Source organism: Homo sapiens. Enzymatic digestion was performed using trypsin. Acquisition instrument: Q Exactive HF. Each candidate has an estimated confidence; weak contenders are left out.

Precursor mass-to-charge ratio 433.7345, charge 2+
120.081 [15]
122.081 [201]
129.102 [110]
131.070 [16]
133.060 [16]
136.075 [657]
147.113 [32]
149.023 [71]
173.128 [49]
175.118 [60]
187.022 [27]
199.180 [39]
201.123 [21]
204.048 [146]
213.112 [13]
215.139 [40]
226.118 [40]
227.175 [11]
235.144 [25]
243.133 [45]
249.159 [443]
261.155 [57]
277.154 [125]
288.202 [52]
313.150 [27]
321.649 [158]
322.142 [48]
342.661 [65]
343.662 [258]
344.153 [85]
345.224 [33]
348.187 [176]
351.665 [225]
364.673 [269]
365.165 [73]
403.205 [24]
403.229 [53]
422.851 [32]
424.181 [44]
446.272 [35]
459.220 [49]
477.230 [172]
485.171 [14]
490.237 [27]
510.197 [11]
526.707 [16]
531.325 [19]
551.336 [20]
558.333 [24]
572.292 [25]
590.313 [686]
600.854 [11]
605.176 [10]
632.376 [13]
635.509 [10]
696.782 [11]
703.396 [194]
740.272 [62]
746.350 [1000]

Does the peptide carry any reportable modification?
No modifications to list.

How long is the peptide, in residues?
Number of residues: 7.

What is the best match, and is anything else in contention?
YLIESNK
How sure: firm, 99%
Other possibilities: none

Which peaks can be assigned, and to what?
129.102 (y1-18) | 136.075 (immonium Y) | 147.113 (y1) | 199.180 (int. LI-28) | 215.139 (int. IE-28) | 227.175 (int. LI) | 243.133 (int. IE) | 249.159 (a2) | 261.155 (y2) | 277.154 (b2) | 348.187 (y3) | 459.220 (y4-18) | 477.230 (y4) | 590.313 (y5) | 703.396 (y6)

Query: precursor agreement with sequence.
Error in ppm: -0.1 (calculated m/z 433.7345).

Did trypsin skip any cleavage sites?
Zero.